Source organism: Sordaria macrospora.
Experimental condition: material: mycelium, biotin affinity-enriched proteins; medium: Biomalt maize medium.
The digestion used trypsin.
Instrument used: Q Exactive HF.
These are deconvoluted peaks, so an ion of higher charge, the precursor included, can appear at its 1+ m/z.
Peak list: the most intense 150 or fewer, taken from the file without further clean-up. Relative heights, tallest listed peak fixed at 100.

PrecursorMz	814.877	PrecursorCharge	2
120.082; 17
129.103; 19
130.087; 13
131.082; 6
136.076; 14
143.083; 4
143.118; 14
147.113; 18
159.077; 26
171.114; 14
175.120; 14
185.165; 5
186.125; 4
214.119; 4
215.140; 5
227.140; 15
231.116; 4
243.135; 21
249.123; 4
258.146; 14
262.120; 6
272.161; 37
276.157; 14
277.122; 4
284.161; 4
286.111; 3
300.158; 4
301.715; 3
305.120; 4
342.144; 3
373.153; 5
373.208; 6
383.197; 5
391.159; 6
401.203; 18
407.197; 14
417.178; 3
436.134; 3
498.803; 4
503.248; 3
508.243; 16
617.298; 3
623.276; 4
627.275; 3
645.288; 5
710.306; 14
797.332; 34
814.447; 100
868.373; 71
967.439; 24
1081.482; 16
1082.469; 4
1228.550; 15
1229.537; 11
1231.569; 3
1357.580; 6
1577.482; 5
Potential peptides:
1. TGIEFNVASSDTMEK (99%)
PTMs: none
Molecular formula: C68H109N17O27S
Share of listed intensity explained: 69%
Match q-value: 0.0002
Source protein: Methyltransferase (SMACR_09737, A0A8S8ZEK7)
Taxon: Sordaria macrospora
Order not fixed by the main ion series: T1-G2
Explained peaks:
F immonium: 120.082
y1-H2O+: 129.103
y1-NH3+: 130.087
a2+: 131.082
int. GI-CO: 143.118
y1+: 147.113
b2+: 159.077
int. GI: 171.114
int. NV-CO: 186.125
int. NV: 214.119
int. IE-CO: 215.140
int. IE: 243.135
y2-H2O+: 258.146
int. FN: 262.120
b3+: 272.161
y2+: 276.157
int. GIE: 300.158
int. EFN-H2O: 373.153
a4+: 373.208
b4-H2O+: 383.197
int. EFN: 391.159
b4+: 401.203
y3+: 407.197
y4+: 508.243
y5+: 623.276
b6-NH3+: 645.288
y6+: 710.306
y7+: 797.332
y8+: 868.373
y9+: 967.439
y10+: 1081.482
y11+: 1228.550
y12+: 1357.580